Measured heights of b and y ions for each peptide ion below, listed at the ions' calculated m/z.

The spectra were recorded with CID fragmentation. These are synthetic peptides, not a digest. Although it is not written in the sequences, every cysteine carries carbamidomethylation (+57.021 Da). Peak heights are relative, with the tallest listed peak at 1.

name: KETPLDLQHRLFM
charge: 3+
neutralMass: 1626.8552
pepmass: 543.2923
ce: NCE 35
moz: [258.145,297.127,342.682,352.189,359.193,399.224,410.211,416.218,456.245,463.253,472.760,530.274,531.783,566.312,569.329,609.833,635.342,666.375,684.356,685.866,703.371,739.909,750.387,797.440,831.429,925.499,944.513,1059.540]
intensity: [0.020,0.100,0.060,0.150,0.030,0.030,0.020,0.040,0.020,0.020,0.600,0.040,0.660,0.130,0.020,0.080,0.380,0.250,0.350,0.510,0.380,0.260,1.000,0.060,0.090,0.030,0.030,0.020]
annotation: ["b2","y2","b6²⁺","y5²⁺","b3","b7²⁺","y3","y6²⁺","b4","b8²⁺","y7²⁺","y8²⁺","b9²⁺","y4","b5","b10²⁺","y10²⁺","b11²⁺","b6","y11²⁺","y5","b12²⁺","y12²⁺","b7","y6","b8","y7","y8"]

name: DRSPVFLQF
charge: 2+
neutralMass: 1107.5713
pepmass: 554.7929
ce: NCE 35
moz: [166.086,272.135,278.148,294.145,351.682,359.167,407.229,408.224,456.220,472.253,497.279,555.289,653.366,702.357,750.419,815.441,837.451,943.500]
intensity: [0.080,0.020,0.020,0.190,0.020,0.020,0.140,0.490,0.020,1.000,0.020,0.010,0.020,0.270,0.030,0.310,0.020,0.210]
annotation: ["y1","b2","b5²⁺","y2","b6²⁺","b3","y3","b7²⁺","b4","b8²⁺","y8²⁺","b5","y5","b6","y6","b7","y7","b8"]

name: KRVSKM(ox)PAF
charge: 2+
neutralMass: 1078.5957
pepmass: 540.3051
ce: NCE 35
moz: [334.176,422.247,457.766,476.258,481.212,599.399,746.434,795.407]
intensity: [0.276,0.034,1.000,0.069,0.034,0.207,0.345,0.034]
annotation: ["y3","b7²⁺","b8²⁺","y8²⁺","y4","b5","b6","y7"]

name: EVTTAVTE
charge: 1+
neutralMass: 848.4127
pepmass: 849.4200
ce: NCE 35
moz: [249.108,330.166,419.214,431.214,502.251,520.261,601.319,621.309,702.367]
intensity: [0.010,0.020,0.020,0.020,0.370,0.080,1.000,0.120,0.380]
annotation: ["y2","b3","y4","b4","b5","y5","b6","y6","b7"]

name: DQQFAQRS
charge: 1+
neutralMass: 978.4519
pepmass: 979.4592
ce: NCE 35
moz: [461.247,519.220,608.315,718.315,736.374,864.432,874.417]
intensity: [0.010,0.020,0.010,0.010,0.020,1.000,0.100]
annotation: ["y4","b4","y5","b6","y6","y7","b7"]

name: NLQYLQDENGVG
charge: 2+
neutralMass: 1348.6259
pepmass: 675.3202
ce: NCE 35
moz: [228.134,346.172,356.193,475.215,519.256,590.242,632.340,718.300,760.399,831.384,875.426,994.448,1004.468,1118.511,1175.533]
intensity: [0.049,0.049,0.195,0.049,0.317,0.878,0.634,0.463,1.000,0.293,0.098,0.244,0.098,0.073,0.415]
annotation: ["b2","y4","b3","y5","b4","y6","b5","y7","b6","y8","b7","y9","b8","b9","b10"]

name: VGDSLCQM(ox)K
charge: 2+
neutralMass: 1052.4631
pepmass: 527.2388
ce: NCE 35
moz: [157.097,272.124,294.148,348.164,359.156,391.680,422.207,449.194,472.240,477.705,582.237,632.271,695.321,760.329,782.354,897.380,907.365,954.402]
intensity: [0.040,0.210,0.110,0.030,0.120,0.040,0.190,0.260,0.260,0.340,1.000,0.080,0.370,0.050,0.420,0.290,0.120,0.300]
annotation: ["b2","b3","y2","y5²⁺","b4","y6²⁺","y3","y7²⁺","b5","y8²⁺","y4","b6","y5","b7","y6","y7","b8","y8"]

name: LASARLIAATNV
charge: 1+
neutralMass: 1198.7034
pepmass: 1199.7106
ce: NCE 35
moz: [499.299,588.335,612.383,701.419,725.467,796.504,857.520,867.541,928.557,968.589,1015.589,1082.632,1086.627]
intensity: [0.310,0.020,0.090,0.020,0.260,0.180,0.110,0.280,0.310,0.260,0.220,1.000,0.130]
annotation: ["b5","y6","b6","y7","b7","b8","y8","b9","y9","b10","y10","b11","y11"]

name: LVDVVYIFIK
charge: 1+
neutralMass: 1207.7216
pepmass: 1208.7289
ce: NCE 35
moz: [407.265,427.255,520.349,526.324,683.413,689.387,782.481,802.471,881.549,949.539,996.576,1062.623,1095.645]
intensity: [0.120,0.320,0.610,0.190,0.700,0.600,0.190,0.750,0.540,1.000,0.250,0.310,0.050]
annotation: ["y3","b4","y4","b5","y5","b6","y6","b7","y7","b8","y8","b9","y9"]

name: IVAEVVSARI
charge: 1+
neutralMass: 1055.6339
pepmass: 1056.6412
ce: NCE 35
moz: [413.239,512.308,611.376,644.409,925.547,943.557]
intensity: [0.030,0.040,0.020,0.170,0.120,1.000]
annotation: ["b4","b5","b6","y6","b9","y9"]

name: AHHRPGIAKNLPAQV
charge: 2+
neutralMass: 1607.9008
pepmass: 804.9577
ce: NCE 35
moz: [346.162,414.235,477.293,502.263,505.803,527.319,554.330,598.344,599.316,632.380,641.362,646.870,682.389,700.910,746.418,769.457,840.494,968.554,1082.597,1107.652,1195.681,1263.753,1363.771,1400.812]
intensity: [0.090,0.400,0.030,0.340,0.040,0.170,0.100,0.130,0.140,0.070,0.100,0.010,0.140,0.750,0.630,0.600,0.170,0.240,0.160,0.520,1.000,0.220,0.020,0.080]
annotation: ["b3","y4","y9²⁺","b4","y10²⁺","y5","y11²⁺","b11²⁺","b5","y12²⁺","y6","b12²⁺","b13²⁺","y13²⁺","b14²⁺","y7","y8","b9","b10","y11","b11","y12","b13","y13"]

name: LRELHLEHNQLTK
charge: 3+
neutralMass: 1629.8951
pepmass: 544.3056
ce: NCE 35
moz: [200.121,245.155,248.160,270.192,302.177,325.193,361.245,370.706,381.735,399.235,435.227,446.256,489.303,491.769,512.319,514.785,560.299,571.807,603.346,616.841,635.836,649.378,681.362,692.378,740.405,742.902,759.413,762.462,869.448,891.505,982.532]
intensity: [0.133,0.067,0.167,0.067,0.033,0.533,0.133,0.533,0.367,0.367,0.167,0.700,0.267,0.567,0.700,0.300,0.133,0.267,0.400,0.467,0.900,1.000,0.167,0.900,0.633,0.567,0.300,0.267,0.600,0.333,0.167]
annotation: ["b3²⁺","y4²⁺","y2","b2","y5²⁺","b5²⁺","y3","y6²⁺","b6²⁺","b3","y7²⁺","b7²⁺","y4","y8²⁺","b4","b8²⁺","y9²⁺","b9²⁺","y5","y10²⁺","b10²⁺","b5","y11²⁺","b11²⁺","y6","b12²⁺","y12²⁺","b6","y7","b7","y8"]

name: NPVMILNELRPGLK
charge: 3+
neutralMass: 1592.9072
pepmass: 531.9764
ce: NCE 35
moz: [212.103,311.171,342.232,414.271,442.212,463.775,520.317,555.296,576.859,590.829,639.355,642.379,668.380,691.913,724.408,740.439]
intensity: [0.024,0.061,0.037,0.024,0.024,0.061,1.000,0.012,0.305,0.012,0.024,0.610,0.561,0.293,0.049,0.049]
annotation: ["b2","b3","y6²⁺","y4","b4","y8²⁺","y9²⁺","b5","y10²⁺","b10²⁺","b11²⁺","y11²⁺","b6","y12²⁺","b13²⁺","y13²⁺"]

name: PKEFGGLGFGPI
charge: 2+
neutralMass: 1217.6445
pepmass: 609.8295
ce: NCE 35
moz: [226.155,229.155,286.176,355.198,365.200,433.245,467.245,490.266,495.756,502.266,544.282,559.287,561.303,603.350,616.309,660.372,717.393,729.393,786.414,864.461,933.483,990.504,993.504,1087.557,1121.599]
intensity: [0.136,0.591,0.500,0.659,0.045,0.227,0.159,0.477,0.318,0.318,0.295,0.295,0.068,0.091,0.045,0.159,0.341,1.000,0.318,0.205,0.977,0.864,0.159,0.068,0.068]
annotation: ["b2","y2","y3","b3","b7²⁺","y4","b9²⁺","y5","b10²⁺","b4","b11²⁺","b5","y11²⁺","y6","b6","y7","y8","b7","b8","y9","b9","b10","y10","b11","y11"]